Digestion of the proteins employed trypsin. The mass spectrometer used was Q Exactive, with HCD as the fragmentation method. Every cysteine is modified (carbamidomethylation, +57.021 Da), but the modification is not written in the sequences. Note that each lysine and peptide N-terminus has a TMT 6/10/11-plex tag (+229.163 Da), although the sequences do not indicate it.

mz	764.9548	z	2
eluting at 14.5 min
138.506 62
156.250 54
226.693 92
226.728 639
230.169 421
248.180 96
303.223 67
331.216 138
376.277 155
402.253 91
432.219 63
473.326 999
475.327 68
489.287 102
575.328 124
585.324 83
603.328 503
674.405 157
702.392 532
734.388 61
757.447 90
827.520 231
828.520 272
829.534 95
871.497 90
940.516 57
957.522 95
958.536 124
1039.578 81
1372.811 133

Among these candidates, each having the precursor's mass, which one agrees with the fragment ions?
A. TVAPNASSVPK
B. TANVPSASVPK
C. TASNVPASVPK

Option C. A count of matched b and y ions gives 4 for A, 5 for B and 9 for C.

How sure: confident
Peak assignments: y2 473.326, b5 702.392, b4 603.328, intact tag 230.169, y6 827.520, a5 674.405, y1 376.277, b1 331.216, a4 575.328, b3 489.287, b8 957.522, b2 402.253, b4-H2O 585.324, b9-NH3 1039.578, a1 303.223